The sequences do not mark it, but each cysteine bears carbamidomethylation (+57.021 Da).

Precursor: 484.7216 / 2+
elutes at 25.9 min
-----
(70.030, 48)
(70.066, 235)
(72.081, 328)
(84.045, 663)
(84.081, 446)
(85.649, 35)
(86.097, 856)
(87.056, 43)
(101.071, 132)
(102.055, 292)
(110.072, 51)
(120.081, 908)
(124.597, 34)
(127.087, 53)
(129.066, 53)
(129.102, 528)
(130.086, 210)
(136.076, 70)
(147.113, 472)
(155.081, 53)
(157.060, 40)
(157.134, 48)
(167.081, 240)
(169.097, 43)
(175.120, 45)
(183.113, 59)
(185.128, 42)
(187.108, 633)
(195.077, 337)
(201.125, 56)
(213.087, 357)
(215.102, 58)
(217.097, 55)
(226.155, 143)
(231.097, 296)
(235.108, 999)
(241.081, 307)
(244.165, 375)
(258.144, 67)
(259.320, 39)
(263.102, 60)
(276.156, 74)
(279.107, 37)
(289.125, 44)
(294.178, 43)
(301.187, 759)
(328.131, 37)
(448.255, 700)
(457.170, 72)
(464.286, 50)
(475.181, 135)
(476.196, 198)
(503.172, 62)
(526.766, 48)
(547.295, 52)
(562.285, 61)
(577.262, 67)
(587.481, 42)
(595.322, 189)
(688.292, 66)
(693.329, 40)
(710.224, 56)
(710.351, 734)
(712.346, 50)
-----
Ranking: {"EEN(+0.98)FFGPK": 0.99}
Elemental formula: C45H61N9O15
Precursor mass error: -0.1 ppm
Cleavages seen: 6 of 7
Protein match: Insulin-like growth factor 2 mRNA-binding protein 1 (IGF2BP1, Q9NZI8)
Measured neutral mass: 967.429 Da
Stretches of unproven order: none
Fragment matches: y1 = 147.113, y2 = 244.165, y3 = 301.187, y4 = 448.255, y5 = 595.322, y6 = 710.351, y1-H2O = 129.102, y1-NH3 = 130.086, y2-H2O = 226.155, y6-NH3 = 693.329, b2-H2O = 241.081, b4-H2O = 503.172, a1 = 102.055, a2 = 231.097, int. GP-CO = 127.087, int. GP = 155.081, int. N(+0.98)F-CO = 235.108, int. N(+0.98)F = 263.102, immonium P = 70.066, immonium E-H2O = 84.045, immonium K-NH3 = 84.081, immonium F = 120.081

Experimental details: The analysed material came from Homo sapiens. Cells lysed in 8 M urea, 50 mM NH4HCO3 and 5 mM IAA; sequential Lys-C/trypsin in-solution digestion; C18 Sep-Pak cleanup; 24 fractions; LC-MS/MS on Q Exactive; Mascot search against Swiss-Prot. Sample details: run type: fraction series; strain: Hep3B; material: cells; health: hepatocellular carcinoma; method: Q Exactive, data-dependent LC-MS/MS; fraction: fraction 18. MS/MS fragmentation: HCD.